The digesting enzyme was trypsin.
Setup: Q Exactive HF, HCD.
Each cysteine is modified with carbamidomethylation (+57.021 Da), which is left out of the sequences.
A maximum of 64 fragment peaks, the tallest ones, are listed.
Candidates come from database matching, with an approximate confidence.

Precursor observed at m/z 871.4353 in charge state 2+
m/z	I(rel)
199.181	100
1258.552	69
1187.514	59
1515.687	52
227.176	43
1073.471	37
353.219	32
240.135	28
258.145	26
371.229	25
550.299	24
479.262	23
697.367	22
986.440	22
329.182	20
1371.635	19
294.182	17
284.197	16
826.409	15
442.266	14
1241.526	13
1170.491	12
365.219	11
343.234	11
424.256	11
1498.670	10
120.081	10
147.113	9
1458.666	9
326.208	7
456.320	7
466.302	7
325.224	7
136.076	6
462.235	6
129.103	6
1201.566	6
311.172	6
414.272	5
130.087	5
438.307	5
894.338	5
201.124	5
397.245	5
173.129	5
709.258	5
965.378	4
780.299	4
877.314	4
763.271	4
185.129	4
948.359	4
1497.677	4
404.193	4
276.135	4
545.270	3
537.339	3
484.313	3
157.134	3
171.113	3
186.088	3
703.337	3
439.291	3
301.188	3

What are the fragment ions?
147.113 [y1], 294.182 [y2], 365.219 [y3], 479.262 [y4], 550.299 [y5], 697.367 [y6], 826.409 [y7], 986.440 [y8], 1073.471 [y9], 1187.514 [y10], 1258.552 [y11], 1371.635 [y12], 1458.666 [y13], 1515.687 [y14], 227.176 [b2], 284.197 [b3], 371.229 [b4], 484.313 [b5], 129.103 [y1-H2O], 130.087 [y1-NH3], 462.235 [y4-NH3], 1170.491 [y10-NH3], 1241.526 [y11-NH3], 1497.677 [y14-H2O], 1498.670 [y14-NH3], 353.219 [b4-H2O], 466.302 [b5-H2O], 537.339 [b6-H2O], 199.181 [a2], 343.234 [a4], 456.320 [a5], 157.134 [internal LA-CO], 171.113 [internal IG], 173.129 [internal SL-CO], 185.129 [internal LA], 186.088 [internal AN], 201.124 [internal SL], 240.135 [internal IGS-H2O], 258.145 [internal IGS], 329.182 [internal GSLA], 404.193 [internal FANA], 120.081 [imm. F]

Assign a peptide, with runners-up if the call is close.
* IIGSLANSCEFANAFK	almost certain

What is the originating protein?
Endothelin-converting enzyme 1-like (LOC116293591, A0A6P8HMF6, Actinia tenebrosa), residues 704 to 719 (shared; other genes: 2).

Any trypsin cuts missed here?
Zero missed sites.

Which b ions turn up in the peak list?
b2, b3, b4 and b5.